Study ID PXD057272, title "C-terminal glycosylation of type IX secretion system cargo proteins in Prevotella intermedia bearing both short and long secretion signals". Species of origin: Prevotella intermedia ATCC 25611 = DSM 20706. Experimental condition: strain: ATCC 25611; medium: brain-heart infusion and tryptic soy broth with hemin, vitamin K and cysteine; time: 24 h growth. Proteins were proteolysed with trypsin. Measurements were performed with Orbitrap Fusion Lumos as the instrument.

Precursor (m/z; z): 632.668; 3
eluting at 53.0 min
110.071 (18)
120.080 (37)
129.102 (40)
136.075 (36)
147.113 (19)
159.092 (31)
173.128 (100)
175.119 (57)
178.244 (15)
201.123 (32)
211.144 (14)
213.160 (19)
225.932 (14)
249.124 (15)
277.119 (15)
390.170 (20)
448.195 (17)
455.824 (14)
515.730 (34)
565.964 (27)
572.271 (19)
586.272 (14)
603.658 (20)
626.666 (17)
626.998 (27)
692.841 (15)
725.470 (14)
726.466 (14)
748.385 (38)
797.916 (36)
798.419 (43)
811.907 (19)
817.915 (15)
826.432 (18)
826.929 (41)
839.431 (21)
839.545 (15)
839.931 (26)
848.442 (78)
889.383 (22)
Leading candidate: SLTVEGGVNYLAGLPLVR and a calcium ion in place of two protons (+37.947 Da), position not fixed by the fragments
Confidence in the match: speculative
Could also be: none found
Precursor neutral mass: 1894.982 Da
Explained peaks: y1 (175.119) | y7 (725.470) | y14^2 (748.385) | y15^2 (797.916) | y16^2 (848.442) | y16^3 (565.964) | y17^3 (603.658) | b2 (201.123) | y16-H2O^2 (839.431) | y16-NH3^2 (839.931) | a2 (173.128) | p-H2O^3 (626.666) | p-NH3^3 (626.998) | internal LP (211.144) | internal LV (213.160) | immonium Y (136.075) | y15^2 M+1 (798.419)